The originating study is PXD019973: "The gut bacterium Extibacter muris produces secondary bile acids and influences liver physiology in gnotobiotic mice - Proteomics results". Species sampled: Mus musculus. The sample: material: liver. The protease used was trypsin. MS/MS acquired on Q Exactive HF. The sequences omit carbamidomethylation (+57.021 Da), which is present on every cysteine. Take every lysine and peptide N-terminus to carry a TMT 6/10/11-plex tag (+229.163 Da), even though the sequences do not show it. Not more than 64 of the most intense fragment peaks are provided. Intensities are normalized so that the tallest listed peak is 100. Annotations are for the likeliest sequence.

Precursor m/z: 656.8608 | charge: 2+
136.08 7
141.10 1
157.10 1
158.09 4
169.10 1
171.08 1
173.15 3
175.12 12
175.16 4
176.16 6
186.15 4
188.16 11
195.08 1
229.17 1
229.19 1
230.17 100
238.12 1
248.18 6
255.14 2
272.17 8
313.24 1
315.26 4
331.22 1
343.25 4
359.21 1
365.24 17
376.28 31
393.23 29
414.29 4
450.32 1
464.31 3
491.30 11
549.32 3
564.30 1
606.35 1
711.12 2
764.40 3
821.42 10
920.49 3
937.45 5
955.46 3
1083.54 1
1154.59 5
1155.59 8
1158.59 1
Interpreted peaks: 376.28 is y1 +K, 491.30 is y2 +D, 764.40 is y5 +GTN[Deamidated], 821.42 is y6 +G, 920.49 is y7 +V, 393.23 is b1 +Y, 549.32 is b3 +VG, 606.35 is b4 +G, 937.45 is b7 +TN[Deamidated]D, 365.24 is a1, 464.31 is a2, 136.08 is immonium Y, 230.17 is intact tag
Ranking:
1) YVGGTN[Deamidated]DK	95%
Elemental formula: C52[13C]8H95N11[15N]2O19; Monoisotopic mass: 1311.7076 Da; Explained intensity: 68%; From protein: Heme-binding protein 1 (Hebp1, Q9R257); Residues: 65-72; Organism: Mus musculus; Precursor neutral mass: 1311.707 Da; Residues the ladder does not order: T5-N6